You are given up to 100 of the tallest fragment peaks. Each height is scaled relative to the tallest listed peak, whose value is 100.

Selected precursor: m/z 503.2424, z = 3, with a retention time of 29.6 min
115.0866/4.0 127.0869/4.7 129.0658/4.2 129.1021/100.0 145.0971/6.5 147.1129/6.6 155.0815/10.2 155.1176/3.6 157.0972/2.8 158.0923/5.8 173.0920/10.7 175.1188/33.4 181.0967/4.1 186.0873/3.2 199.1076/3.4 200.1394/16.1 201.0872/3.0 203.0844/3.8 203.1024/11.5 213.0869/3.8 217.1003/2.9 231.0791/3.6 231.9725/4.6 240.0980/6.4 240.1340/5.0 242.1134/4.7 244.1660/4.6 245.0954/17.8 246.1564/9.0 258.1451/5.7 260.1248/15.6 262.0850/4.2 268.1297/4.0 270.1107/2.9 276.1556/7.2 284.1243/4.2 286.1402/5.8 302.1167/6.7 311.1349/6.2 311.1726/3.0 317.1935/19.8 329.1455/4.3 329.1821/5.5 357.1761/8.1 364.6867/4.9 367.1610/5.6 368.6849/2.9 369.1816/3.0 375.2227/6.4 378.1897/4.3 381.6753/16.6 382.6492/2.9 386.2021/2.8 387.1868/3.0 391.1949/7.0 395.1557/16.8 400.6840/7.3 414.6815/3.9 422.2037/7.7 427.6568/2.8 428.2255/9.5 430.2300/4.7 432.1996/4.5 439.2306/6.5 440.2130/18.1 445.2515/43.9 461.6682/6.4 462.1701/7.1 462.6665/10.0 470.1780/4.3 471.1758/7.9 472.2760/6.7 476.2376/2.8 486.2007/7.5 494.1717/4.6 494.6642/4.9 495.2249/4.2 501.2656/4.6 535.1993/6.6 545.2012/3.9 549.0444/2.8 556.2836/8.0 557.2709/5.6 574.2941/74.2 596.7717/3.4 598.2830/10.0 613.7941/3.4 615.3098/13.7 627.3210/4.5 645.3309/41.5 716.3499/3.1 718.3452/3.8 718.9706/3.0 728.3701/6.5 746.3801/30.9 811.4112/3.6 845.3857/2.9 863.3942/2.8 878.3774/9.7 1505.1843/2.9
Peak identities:
| m/z | ion |
|---|---|
| 145.10 | internal TA-28 |
| 155.08 | internal TA-18 |
| 158.09 | y1-17 |
| 173.09 | internal TA |
| 175.12 | y1 |
| 186.09 | internal AN |
| 200.14 | b2 |
| 201.09 | internal AE |
| 240.13 | internal KE-18 |
| 246.16 | y2 |
| 258.15 | internal KE |
| 262.09 | internal NM(ox) |
| 311.13 | internal AEQ-18 |
| 311.17 | b3-18 |
| 317.19 | y3 |
| 329.15 | internal AEQ |
| 329.18 | b3 |
| 364.69 | y7-18^2 |
| 381.68 | b7^2 |
| 428.23 | y4-17 |
| 430.23 | b4 |
| 432.20 | b8^2 |
| 445.25 | y4 |
| 495.22 | y9-18^2 |
| 501.27 | b5 |
| 556.28 | y5-18 |
| 557.27 | y5-17 |
| 574.29 | y5 |
| 598.28 | b6-17 |
| 615.31 | b6 |
| 627.32 | y6-18 |
| 645.33 | y6 |
| 728.37 | y7-18 |
| 746.38 | y7 |
| 845.39 | b8-18 |
| 863.39 | b8 |
Suggested sequence: AKETANM(ox)TAEQAAR
P(correct): 99%
Mods: oxidation on M7; Elemental formula: C59H102N20O24S; Matched intensity: 49%; Backbone bonds with an ion: 12 of 13; Precursor neutral mass: 1506.705 Da; Residues the ladder does not order: A1-K2
Looks chimeric with: KC(cam)MDPVEK, charge 2, m/z 503.74; its peaks: y1 147.11, y2 276.16, y3 375.22, y4 472.28, b4 535.20, y6 718.35, y7 878.38

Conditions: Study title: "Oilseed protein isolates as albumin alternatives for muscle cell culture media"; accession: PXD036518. Experimental condition: organism: Brassica napus; material: rapeseed protein isolate; extract: alkaline extraction, acid precipitation, soluble at pH 7.2, ultrafiltration 3 kDa. The protease used was trypsin. For these measurements the instrument was Orbitrap Exploris 480 and fragmentation was done by HCD.